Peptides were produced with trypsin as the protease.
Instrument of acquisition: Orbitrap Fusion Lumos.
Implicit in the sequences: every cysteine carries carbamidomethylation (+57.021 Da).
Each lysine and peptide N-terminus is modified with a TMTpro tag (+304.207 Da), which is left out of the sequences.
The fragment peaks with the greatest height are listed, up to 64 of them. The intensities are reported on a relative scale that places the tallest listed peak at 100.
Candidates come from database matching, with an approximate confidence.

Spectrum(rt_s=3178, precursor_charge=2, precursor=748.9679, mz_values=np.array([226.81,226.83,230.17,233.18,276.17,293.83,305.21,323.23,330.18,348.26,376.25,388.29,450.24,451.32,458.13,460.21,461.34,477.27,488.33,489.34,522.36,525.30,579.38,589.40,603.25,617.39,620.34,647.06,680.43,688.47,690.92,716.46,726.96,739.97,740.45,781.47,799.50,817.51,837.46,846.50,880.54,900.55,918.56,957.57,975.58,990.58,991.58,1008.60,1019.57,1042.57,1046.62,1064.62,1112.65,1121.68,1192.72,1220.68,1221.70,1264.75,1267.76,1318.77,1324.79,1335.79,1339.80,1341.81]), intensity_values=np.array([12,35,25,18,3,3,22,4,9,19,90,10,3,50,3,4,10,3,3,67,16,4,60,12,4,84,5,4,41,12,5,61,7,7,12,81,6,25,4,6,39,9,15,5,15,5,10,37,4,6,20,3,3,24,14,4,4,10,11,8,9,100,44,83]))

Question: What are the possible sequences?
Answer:
  AIQVTTGAK (very high)

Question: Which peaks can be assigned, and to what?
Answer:
- 451.32: y1
- 522.36: y2
- 579.38: y3
- 680.43: y4
- 781.47: y5
- 880.54: y6
- 1008.60: y7
- 1121.68: y8
- 376.25: b1
- 489.34: b2
- 617.39: b3
- 716.46: b4
- 817.51: b5
- 918.56: b6
- 975.58: b7
- 1046.62: b8
- 991.58: y7-NH3
- 799.50: b5-H2O
- 900.55: b6-H2O
- 957.57: b7-H2O
- 348.26: a1
- 461.34: a2
- 589.40: a3
- 688.47: a4
- 739.97: p-H2O²⁺
- 740.45: p-NH3²⁺
- 305.21: intact tag

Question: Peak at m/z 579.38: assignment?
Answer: m/z 579.38 corresponds to y3, i.e. the last 3 residues (GAK), charge 1+.